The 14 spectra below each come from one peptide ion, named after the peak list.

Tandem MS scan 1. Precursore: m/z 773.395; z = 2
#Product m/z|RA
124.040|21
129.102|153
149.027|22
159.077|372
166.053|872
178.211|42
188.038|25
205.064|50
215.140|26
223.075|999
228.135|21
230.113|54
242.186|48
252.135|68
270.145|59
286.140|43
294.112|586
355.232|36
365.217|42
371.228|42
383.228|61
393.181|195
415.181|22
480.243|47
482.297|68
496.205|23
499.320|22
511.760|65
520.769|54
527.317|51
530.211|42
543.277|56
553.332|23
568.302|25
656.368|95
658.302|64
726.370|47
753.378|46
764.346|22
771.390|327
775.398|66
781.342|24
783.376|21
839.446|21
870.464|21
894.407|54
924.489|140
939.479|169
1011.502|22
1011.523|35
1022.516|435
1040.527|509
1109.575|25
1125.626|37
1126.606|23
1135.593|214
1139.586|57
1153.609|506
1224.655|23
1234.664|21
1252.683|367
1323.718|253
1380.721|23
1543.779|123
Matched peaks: 166.05 (y1 +M(ox)), 223.08 (y2 +G), 294.11 (y3 +A), 393.18 (y4 +V), 775.40 (y8), 242.19 (b2 +IK), 371.23 (b3 +E), 527.32 (b5 +GV), 656.37 (b6 +E), 771.39 (b7 +D), 939.48 (b9 +PA), 1040.53 (b10 +T), 520.77 (b10++), 1153.61 (b11 +I), 1252.68 (b12 +V), 1323.72 (b13 +A), 159.08 (y2-CH4SO), 205.06 (y2-H2O), 230.11 (y3-CH4SO), 753.38 (b7-H2O), 1022.52 (b10-H2O), 511.76 (b10-H2O++), 1135.59 (b11-H2O), 568.30 (b11-H2O++), 1234.66 (b12-H2O), 215.14 (internal-TI), 228.14 (internal-VAG), 252.14 (internal-PAT-H2O), 270.15 (internal-PAT), 286.14 (internal-EGV), 383.23 (internal-PATI), 415.18 (internal-EGVE), 482.30 (internal-PATIV), 553.33 (internal-PATIVA)
Putative IDs:
1. IKEGVEDPATIVAGM(ox) [0.98]

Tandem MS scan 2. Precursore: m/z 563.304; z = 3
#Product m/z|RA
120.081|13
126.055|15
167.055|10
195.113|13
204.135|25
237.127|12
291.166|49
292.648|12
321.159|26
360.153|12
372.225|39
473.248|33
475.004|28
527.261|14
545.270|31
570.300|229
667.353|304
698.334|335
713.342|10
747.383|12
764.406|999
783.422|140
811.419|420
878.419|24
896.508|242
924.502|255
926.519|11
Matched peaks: 473.25 (y5), 237.13 (y5++), 570.30 (y6 +P), 667.35 (y7 +P), 764.41 (y8 +P), 292.65 (b8++), 321.16 (b9++ +G), 698.33 (b10 +G), 811.42 (b11 +L), 924.50 (b12 +L), 747.38 (y8-NH3), 783.42 (a11), 896.51 (a12), 195.11 (internal-PP)
Putative IDs:
1. RGGGAGAGGGLLPPPPGGSR [0.90]

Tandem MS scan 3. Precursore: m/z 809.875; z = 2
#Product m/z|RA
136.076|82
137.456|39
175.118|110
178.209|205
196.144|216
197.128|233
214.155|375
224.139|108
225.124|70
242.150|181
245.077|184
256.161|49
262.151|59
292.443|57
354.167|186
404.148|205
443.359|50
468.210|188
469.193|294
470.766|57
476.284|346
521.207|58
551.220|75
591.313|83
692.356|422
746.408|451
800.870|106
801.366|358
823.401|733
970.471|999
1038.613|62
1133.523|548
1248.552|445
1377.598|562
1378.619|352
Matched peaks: 175.12 (y1 +R), 262.15 (y2 +S), 476.28 (y4 +TI), 591.31 (y5 +D), 692.36 (y6 +T), 823.40 (y7 +M), 970.47 (y8 +F), 1133.52 (y9 +Y), 1248.55 (y10 +D), 1377.60 (y11 +E), 242.15 (b2 +QL), 224.14 (b2-H2O), 225.12 (b2-NH3), 354.17 (b3-NH3), 468.21 (b4-H2O), 469.19 (b4-NH3), 214.16 (a2), 800.87 (precursor-H2O++), 801.37 (precursor-NH3++), 245.08 (internal-ED), 136.08 (immonium Y)
Putative IDs:
1. QLEDYFMTDTISR [0.99]

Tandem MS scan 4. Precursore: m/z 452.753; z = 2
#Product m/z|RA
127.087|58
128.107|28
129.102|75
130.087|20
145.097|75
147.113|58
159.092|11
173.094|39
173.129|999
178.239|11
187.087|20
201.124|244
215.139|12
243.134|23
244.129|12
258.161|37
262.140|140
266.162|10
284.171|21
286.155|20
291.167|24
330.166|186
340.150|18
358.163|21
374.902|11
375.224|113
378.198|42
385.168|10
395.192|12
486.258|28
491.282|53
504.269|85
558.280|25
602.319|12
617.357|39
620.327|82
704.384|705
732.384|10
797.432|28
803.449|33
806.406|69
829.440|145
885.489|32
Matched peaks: 147.11 (y1 +K), 262.14 (y2 +D), 375.22 (y3 +I), 504.27 (y4 +E), 617.36 (y5 +L), 704.38 (y6 +S), 803.45 (y7 +V), 201.12 (b2 +TV), 129.10 (y1-H2O), 130.09 (y1-NH3), 244.13 (y2-H2O), 486.26 (y4-H2O), 173.13 (a2), 215.14 (internal-LE-CO), 243.13 (internal-LE), 330.17 (internal-SLE), 340.15 (internal-EID-H2O), 358.16 (internal-EID)
Putative IDs:
1. TVSLEIDK [0.99]

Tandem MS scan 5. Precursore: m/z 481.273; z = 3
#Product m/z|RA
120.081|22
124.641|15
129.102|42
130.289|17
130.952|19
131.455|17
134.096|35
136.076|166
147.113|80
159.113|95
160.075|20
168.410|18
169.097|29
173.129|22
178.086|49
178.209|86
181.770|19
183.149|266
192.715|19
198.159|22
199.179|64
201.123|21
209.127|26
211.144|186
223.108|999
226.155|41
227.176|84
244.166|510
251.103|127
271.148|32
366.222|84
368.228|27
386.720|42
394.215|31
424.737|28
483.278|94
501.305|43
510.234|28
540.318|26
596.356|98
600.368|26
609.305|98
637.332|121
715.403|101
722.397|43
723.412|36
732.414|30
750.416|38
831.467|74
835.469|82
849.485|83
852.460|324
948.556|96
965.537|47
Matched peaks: 147.11 (y1 +K), 244.17 (y2 +P), 501.31 (y5 +SAV), 600.37 (y6 +V), 715.40 (y7 +D), 852.46 (y8 +H), 965.54 (y9 +L), 483.28 (y9++), 596.36 (y11++ +LL), 251.10 (b2 +SY), 129.10 (y1-H2O), 226.16 (y2-H2O), 223.11 (a2), 199.18 (internal-LL-CO), 227.18 (internal-LL), 136.08 (immonium Y)
Putative IDs:
1. SYLLLHDVSAVPK [0.99]

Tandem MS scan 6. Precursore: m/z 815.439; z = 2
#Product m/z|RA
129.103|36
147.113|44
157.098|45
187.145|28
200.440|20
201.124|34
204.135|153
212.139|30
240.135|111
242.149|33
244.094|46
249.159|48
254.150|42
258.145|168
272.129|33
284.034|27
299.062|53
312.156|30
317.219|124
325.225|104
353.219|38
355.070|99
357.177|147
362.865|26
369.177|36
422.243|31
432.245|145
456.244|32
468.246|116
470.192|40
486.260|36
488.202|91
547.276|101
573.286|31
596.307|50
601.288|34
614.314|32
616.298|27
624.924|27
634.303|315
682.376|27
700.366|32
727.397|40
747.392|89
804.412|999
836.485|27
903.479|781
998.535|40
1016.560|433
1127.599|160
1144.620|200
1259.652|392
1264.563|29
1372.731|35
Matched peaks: 147.11 (y1 +K), 204.14 (y2 +G), 317.22 (y3 +L), 432.25 (y4 +D), 547.28 (y5 +D), 634.30 (y6 +S), 747.39 (y7 +L), 804.41 (y8 +G), 903.48 (y9 +V), 1016.56 (y10 +L), 1144.62 (y11 +Q), 1259.65 (y12 +D), 1372.73 (y13 +L), 157.10 (b2 +VG), 258.15 (b3 +T), 486.26 (b5 +LD), 614.31 (b6 +Q), 727.40 (b7 +L), 616.30 (y6-H2O), 1127.60 (y11-NH3), 240.14 (b3-H2O), 353.22 (b4-H2O), 468.25 (b5-H2O), 596.31 (b6-H2O), 129.10 (a2), 201.12 (internal-LS), 242.15 (internal-QL), 244.09 (internal-DQ), 357.18 (internal-LDQ), 456.24 (internal-DQLV)
Putative IDs:
1. VGTLDQLVGLSDDLGK [0.99]

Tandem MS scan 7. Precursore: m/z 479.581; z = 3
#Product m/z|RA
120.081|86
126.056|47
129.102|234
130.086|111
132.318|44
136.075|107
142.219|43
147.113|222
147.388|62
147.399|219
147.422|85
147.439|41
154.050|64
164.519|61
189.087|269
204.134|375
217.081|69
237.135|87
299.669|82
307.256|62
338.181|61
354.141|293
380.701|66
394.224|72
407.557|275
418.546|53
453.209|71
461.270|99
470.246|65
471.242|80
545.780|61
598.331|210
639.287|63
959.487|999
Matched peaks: 147.11 (y1 +K), 461.27 (y4 +LNS), 598.33 (y5 +H), 299.67 (y5++), 407.56 (y10+++), 217.08 (b2 +SE), 354.14 (b3 +H), 453.21 (b4 +V), 639.29 (b5 +W), 129.10 (y1-H2O), 130.09 (y1-NH3), 189.09 (a2), 338.18 (internal-TVH)
Putative IDs:
1. SEHVWTVHLNSK [0.99]

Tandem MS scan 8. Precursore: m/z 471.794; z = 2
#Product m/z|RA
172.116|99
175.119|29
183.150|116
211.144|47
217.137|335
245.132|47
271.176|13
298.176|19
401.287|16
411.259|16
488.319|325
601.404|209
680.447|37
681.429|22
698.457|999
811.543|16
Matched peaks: 175.12 (y1 +R), 401.29 (y3 +LL), 488.32 (y4 +S), 601.40 (y5 +L), 698.46 (y6 +P), 811.54 (y7 +L), 245.13 (b2 +ML), 271.18 (y2-NH3), 680.45 (y6-H2O), 681.43 (y6-NH3), 217.14 (a2), 183.15 (internal-LP-CO), 211.14 (internal-LP), 298.18 (internal-PLS), 411.26 (internal-LPLS)
Putative IDs:
1. MLPLSLLR [0.99]

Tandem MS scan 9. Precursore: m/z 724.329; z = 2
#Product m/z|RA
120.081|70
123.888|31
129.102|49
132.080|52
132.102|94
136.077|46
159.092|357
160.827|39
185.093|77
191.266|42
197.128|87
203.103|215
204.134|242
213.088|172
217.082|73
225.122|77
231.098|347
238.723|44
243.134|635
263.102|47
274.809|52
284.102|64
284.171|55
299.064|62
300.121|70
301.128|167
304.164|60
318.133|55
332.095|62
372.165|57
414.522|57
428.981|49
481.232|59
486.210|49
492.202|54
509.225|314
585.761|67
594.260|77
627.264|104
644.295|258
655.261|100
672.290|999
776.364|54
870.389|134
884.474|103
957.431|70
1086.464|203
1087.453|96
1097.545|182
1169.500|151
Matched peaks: 132.10 (y1 +L), 776.36 (y7), 301.13 (b2 +WN), 372.17 (b3 +A), 509.23 (b4 +H), 672.29 (b5 +Y), 870.39 (b7 +PT), 957.43 (b8 +S), 1086.46 (b9 +E), 594.26 (b10++ +T), 243.13 (y2-H2O), 284.10 (b2-NH3), 492.20 (b4-NH3), 655.26 (b5-NH3), 1169.50 (b10-H2O), 481.23 (a4), 644.30 (a5), 203.10 (internal-ET-CO), 213.09 (internal-ET-H2O), 217.08 (internal-SE), 231.10 (internal-ET), 486.21 (internal-NAHY), 136.08 (immonium Y), 159.09 (immonium W)
Putative IDs:
1. WNAHYPTSETEL [0.99]

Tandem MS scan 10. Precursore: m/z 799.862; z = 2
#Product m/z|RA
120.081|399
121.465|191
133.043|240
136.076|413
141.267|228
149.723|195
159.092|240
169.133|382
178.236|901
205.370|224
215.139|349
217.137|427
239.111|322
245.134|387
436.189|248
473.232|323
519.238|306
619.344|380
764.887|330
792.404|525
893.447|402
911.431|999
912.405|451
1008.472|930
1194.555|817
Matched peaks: 792.40 (y6), 893.45 (y7 +T), 1008.47 (y8 +D), 1194.56 (y9 +W), 245.13 (b2 +LM), 217.14 (a2), 239.11 (internal-TH), 120.08 (immonium F), 133.04 (immonium C(cam)), 136.08 (immonium Y), 159.09 (immonium W)
Putative IDs:
1. LMC(cam)WDTPYFTHK [0.90]

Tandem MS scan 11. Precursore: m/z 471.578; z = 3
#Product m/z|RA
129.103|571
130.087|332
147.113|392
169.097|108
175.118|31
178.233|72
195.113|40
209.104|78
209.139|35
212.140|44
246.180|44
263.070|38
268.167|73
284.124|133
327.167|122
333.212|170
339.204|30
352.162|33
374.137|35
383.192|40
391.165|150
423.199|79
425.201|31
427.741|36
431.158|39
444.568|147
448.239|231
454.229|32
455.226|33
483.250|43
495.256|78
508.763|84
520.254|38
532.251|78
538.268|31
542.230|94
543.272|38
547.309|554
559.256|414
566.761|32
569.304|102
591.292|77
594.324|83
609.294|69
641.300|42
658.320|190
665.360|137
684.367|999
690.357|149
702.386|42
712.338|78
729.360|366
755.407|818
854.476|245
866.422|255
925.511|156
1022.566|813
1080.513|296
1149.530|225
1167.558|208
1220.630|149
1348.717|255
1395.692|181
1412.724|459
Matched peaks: 147.11 (y1 +K), 246.18 (y2 +V), 333.21 (y3 +S), 448.24 (y4 +D), 547.31 (y5 +V), 684.37 (y6 +H), 755.41 (y7 +A), 854.48 (y8 +V), 427.74 (y8++), 925.51 (y9 +A), 1022.57 (y10 +P), 569.30 (y11++ +D), 391.17 (b3 +KM(ox)D), 559.26 (b5 +PA), 658.32 (b6 +V), 729.36 (b7 +A), 866.42 (b8 +H), 483.25 (b9++ +V), 1080.51 (b10 +D), 1167.56 (b11 +S), 129.10 (y1-H2O), 130.09 (y1-NH3), 1220.63 (y12-CH4SO), 212.14 (b2-CH4SO), 327.17 (b3-CH4SO), 374.14 (b3-NH3), 495.26 (b5-CH4SO), 542.23 (b5-NH3), 594.32 (b6-CH4SO), 641.30 (b6-NH3), 665.36 (b7-CH4SO), 712.34 (b7-NH3), 425.20 (b8-NH3++), 532.25 (b10-NH3++), 1149.53 (b11-H2O), 1412.72 (precursor), 169.10 (internal-PA), 209.10 (internal-AH), 263.07 (internal-M(ox)D), 268.17 (internal-PAV), 284.12 (internal-DPA), 339.20 (internal-PAVA), 352.16 (internal-HVD), 383.19 (internal-DPAV), 423.20 (internal-AHVD), 431.16 (internal-M(ox)DPA)
Putative IDs:
1. KM(ox)DPAVAHVDSVK [0.99]

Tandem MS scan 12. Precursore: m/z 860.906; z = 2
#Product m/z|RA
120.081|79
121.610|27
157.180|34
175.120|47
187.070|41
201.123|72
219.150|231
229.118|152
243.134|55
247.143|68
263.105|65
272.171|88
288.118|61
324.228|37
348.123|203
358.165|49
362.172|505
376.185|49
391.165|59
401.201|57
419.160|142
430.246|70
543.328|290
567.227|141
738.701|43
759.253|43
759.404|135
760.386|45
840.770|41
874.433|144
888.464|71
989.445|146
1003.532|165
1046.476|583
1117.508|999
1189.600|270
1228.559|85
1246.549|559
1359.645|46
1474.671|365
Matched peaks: 175.12 (y1 +R), 272.17 (y2 +P), 430.25 (y4 +GT), 543.33 (y5 +L), 759.40 (y7 +TD), 874.43 (y8 +D), 989.45 (y9 +D), 1046.48 (y10 +G), 1117.51 (y11 +A), 1246.55 (y12 +E), 1359.65 (y13 +L), 1474.67 (y14 +D), 247.14 (b2 +VF), 362.17 (b3 +D), 1228.56 (y12-H2O), 219.15 (a2), 201.12 (internal-DL-CO), 229.12 (internal-DL), 243.13 (internal-LE), 263.11 (internal-FD), 358.17 (internal-DLE), 376.19 (internal-FDL), 120.08 (immonium F)
Putative IDs:
1. VFDLEAGDDTDLGTPR [0.99]

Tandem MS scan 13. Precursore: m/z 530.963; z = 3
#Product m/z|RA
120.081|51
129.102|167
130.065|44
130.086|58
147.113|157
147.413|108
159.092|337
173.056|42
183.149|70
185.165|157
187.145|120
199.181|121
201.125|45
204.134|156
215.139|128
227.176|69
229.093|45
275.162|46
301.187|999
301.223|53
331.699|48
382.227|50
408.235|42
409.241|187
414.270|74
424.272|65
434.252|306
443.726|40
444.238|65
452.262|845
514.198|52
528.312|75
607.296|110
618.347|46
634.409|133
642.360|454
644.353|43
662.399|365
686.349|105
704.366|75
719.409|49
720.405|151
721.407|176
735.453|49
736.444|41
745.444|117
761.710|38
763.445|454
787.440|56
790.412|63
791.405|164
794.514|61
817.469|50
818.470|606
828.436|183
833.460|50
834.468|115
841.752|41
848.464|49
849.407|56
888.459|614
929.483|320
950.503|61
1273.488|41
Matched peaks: 147.11 (y1 +K), 204.13 (y2 +G), 301.19 (y3 +P), 414.27 (y4 +L), 528.31 (y5 +N), 642.36 (y6 +N), 828.44 (y7 +W), 929.48 (y8 +T), 452.26 (b4), 275.16 (b5++ +P), 662.40 (b6 +L), 331.70 (b6++), 763.45 (b7 +T), 382.23 (b7++), 129.10 (y1-H2O), 130.09 (y1-NH3), 434.25 (b4-H2O), 735.45 (a7), 187.15 (internal-LT-CO), 215.14 (internal-LT), 229.09 (internal-NN), 159.09 (immonium W)
Putative IDs:
1. RPPTPLTWNNLPGK [0.99]

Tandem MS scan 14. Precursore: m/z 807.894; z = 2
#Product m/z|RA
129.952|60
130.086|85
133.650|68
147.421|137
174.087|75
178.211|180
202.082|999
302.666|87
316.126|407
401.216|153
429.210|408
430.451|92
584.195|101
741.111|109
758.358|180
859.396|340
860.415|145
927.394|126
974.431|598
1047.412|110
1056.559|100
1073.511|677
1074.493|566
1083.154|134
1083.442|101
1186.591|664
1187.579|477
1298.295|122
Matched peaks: 758.36 (y6), 859.40 (y7 +T), 974.43 (y8 +D), 1073.51 (y9 +V), 1186.59 (y10 +I), 202.08 (b2 +NS), 316.13 (b3 +N), 429.21 (b4 +I), 130.09 (y1-NH3), 174.09 (a2), 401.22 (a4)
Putative IDs:
1. NSNIIVDTHDDMLK [0.99]

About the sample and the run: Species listed for the study: Spodoptera frugiperda and Trichoplusia ni. The proteins had been digested by trypsin. Fragment m/z values are singly charged equivalents where a charge could be assigned, and as recorded otherwise.